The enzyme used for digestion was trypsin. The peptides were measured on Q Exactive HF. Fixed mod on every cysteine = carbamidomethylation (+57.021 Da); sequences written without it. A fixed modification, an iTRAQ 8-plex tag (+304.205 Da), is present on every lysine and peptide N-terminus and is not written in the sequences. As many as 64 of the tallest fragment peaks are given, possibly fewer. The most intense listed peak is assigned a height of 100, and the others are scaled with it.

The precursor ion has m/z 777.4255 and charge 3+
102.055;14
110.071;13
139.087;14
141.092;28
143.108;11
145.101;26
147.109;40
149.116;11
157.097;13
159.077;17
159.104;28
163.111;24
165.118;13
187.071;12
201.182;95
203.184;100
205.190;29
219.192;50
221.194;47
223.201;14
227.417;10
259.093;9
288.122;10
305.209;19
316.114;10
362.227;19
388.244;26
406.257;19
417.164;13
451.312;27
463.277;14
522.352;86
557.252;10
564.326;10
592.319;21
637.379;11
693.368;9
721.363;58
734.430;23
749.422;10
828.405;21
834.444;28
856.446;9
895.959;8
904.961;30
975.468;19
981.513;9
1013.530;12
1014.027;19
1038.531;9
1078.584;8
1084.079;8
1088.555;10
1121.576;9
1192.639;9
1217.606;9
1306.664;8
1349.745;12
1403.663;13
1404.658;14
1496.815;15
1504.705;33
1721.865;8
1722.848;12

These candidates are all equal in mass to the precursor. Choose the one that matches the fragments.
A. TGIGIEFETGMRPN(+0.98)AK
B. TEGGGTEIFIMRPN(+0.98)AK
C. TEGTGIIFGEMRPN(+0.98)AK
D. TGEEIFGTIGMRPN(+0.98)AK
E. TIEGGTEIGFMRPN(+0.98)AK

Answer: D, TGEEIFGTIGMRPN(+0.98)AK.

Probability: 99%
Interpreted peaks:
451.312 y(1)
522.352 y(2)
637.379 y(3)
734.430 y(4)
1078.584 y(7)
1349.745 y(10)
1496.815 y(11)
406.257 b(1)
463.277 b(2)
592.319 b(3)
721.363 b(4)
834.444 b(5)
981.513 b(6)
1038.531 b(7)
904.961 b(14)²⁺
1121.576 b(8)-H2O
895.959 b(14)-H2O²⁺
564.326 a(3)
693.368 a(4)
316.114 internal GEE
102.055 imm. E
305.209 whole tag